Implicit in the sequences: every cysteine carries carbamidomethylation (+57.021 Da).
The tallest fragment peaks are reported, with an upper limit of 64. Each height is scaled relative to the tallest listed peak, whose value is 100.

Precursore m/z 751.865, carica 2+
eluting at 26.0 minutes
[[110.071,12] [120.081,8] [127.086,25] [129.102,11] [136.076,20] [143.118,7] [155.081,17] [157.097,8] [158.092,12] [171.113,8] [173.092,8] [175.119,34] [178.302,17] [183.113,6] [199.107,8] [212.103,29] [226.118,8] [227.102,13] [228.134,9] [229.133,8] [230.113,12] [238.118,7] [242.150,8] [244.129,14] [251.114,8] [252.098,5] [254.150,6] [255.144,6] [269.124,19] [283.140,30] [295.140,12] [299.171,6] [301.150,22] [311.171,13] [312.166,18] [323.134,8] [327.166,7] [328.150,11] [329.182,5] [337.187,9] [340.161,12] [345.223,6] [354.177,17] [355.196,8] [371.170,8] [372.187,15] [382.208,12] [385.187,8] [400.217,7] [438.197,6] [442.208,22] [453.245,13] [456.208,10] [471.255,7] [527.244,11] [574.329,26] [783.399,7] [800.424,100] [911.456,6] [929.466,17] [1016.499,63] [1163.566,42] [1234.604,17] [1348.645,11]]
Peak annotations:
| m/z | ion |
|---|---|
| 175.119 | y1 |
| 345.223 | y3 |
| 574.329 | y5 |
| 800.424 | y7 |
| 929.466 | y8 |
| 1016.499 | y9 |
| 1163.566 | y10 |
| 1234.604 | y11 |
| 1348.645 | y12 |
| 155.081 | b2 |
| 269.124 | b3 |
| 340.161 | b4 |
| 158.092 | y1-NH3 |
| 783.399 | y7-NH3 |
| 911.456 | y8-H2O |
| 251.114 | b3-H2O |
| 252.098 | b3-NH3 |
| 323.134 | b4-NH3 |
| 127.086 | a2 |
| 312.166 | a4 |
| 143.118 | int AV-CO |
| 171.113 | int AV |
| 199.107 | int EP-CO |
| 212.103 | int PN |
| 227.102 | int EP |
| 230.113 | int TQ |
| 283.140 | int PNA |
| 299.171 | int QAV |
| 301.150 | int TQA |
| 328.150 | int PET |
| 400.217 | int TQAV |
| 456.208 | int PETQ |
| 527.244 | int PETQA |
| 120.081 | immonium F |
Peptide call: GPNAFSEPETQAVR
Match probability: 0.99
Not ruled out: none
Chemical formula: C64H99N19O23; Intensity explained: 67%; Bond coverage: 9 of 13; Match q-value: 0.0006; From protein: Peptidase M14 domain-containing protein (O3P69_009880, A0AAW0SN24); Organism: Scylla paramamosain; Neutral mass: 1501.715 Da; Order taken from the database: G1-P2, P8-E9, T10-Q11, A12-V13

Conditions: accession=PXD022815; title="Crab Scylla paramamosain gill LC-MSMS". Sample organism: Scylla paramamosain. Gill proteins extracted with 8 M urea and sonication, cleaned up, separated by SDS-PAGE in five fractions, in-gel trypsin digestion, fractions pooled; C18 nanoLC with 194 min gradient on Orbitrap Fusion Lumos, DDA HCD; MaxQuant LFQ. The peptides come from proteins digested with trypsin. Fragment spectra were generated by HCD and measured on Orbitrap Fusion Lumos.